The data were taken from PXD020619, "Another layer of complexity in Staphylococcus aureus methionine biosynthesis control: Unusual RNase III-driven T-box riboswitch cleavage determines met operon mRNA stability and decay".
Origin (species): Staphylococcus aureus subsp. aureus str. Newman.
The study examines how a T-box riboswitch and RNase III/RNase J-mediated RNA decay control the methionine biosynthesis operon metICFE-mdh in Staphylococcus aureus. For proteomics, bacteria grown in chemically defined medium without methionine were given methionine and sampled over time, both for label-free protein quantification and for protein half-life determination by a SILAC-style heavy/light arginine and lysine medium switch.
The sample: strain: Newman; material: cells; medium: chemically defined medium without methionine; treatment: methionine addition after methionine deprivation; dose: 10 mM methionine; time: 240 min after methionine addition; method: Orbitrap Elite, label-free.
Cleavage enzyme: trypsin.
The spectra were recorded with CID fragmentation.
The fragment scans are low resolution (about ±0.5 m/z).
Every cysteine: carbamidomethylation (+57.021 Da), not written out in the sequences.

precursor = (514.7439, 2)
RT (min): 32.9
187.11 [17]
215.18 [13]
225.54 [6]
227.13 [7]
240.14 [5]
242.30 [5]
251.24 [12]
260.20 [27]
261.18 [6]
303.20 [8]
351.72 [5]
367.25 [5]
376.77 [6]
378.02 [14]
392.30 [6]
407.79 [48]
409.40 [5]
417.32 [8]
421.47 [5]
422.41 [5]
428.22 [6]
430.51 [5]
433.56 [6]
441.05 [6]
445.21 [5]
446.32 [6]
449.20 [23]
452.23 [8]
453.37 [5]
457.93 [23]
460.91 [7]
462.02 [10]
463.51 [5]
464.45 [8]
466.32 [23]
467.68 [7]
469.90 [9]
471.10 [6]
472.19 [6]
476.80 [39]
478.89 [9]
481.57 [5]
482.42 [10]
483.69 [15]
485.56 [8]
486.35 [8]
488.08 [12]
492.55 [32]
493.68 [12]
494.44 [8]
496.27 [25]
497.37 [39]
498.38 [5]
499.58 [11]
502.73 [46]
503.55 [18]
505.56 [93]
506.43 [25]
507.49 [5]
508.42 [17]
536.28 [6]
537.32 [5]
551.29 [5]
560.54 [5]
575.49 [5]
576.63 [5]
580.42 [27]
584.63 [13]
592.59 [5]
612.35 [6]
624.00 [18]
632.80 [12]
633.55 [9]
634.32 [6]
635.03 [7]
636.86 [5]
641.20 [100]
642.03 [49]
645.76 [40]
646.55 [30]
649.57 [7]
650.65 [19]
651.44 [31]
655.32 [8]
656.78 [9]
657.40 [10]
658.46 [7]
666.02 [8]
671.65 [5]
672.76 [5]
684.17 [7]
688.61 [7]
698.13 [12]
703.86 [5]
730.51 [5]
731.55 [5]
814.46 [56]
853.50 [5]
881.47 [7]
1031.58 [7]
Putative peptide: DVYAYNGAR [98%]
Modified residues: none
Elemental formula: C45H65N13O15
Error: +0.9 ppm
Matched intensity: 24%
Backbone bonds with an ion: 5 of 8
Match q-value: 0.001
Source protein: Uncharacterized protein (NWMN_2584, A0A0H3KAS3)
Location: 134-142
Measured neutral mass: 1027.473 Da
Fragment annotation: 505.56 = precursor-H2O 2+, 814.46 = y(7), 407.79 = y(7) 2+, 651.44 = y(6), 580.42 = y(5), 449.20 = b(4), 187.11 = a(2), 378.02 = b(3), 215.18 = b(2), 303.20 = y(3), 417.32 = y(4), 612.35 = b(5)